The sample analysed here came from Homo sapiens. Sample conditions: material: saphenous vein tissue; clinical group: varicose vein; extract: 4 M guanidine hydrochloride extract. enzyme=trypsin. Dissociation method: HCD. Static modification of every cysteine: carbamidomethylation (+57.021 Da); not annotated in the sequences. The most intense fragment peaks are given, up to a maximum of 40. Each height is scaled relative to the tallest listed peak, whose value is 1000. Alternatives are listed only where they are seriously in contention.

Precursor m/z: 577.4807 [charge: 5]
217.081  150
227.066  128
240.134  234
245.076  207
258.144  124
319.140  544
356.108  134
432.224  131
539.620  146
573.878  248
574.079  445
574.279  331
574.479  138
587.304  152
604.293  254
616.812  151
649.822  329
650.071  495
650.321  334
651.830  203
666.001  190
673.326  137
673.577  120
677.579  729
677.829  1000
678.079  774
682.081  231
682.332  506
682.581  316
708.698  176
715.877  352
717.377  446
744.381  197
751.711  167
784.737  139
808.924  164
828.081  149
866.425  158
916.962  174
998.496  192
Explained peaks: 717.377 -> y(6), 574.079 -> precursor-NH3^5, 715.877 -> y(12)^2, 574.279 -> precursor-NH3^5 M+1, 604.293 -> y(5), 573.878 -> precursor-H2O^5, 651.830 -> y(11)^2, 998.496 -> y(17)^2, 666.001 -> y(17)^3, 708.698 -> y(18)^3, 916.962 -> y(16)^2, 751.711 -> y(19)^3, 808.924 -> y(14)^2, 587.304 -> y(10)^2, 539.620 -> y(14)^3, 784.737 -> y(20)^3, 574.479 -> precursor-NH3^5 M+2, 258.144 -> y(2)-H2O
Best candidate: GTEDEVEKYSESVKEAQEKLEQAEK (0.90)
Modified residues: none; Precursor mass error: +0.1 ppm; Share of listed intensity explained: 36%; Protein: Tropomyosin beta chain (TPM2, P07951); Order not fixed by the main ion series: G1-E5, S10-E11, S12-V13, A16-K19, E21-K25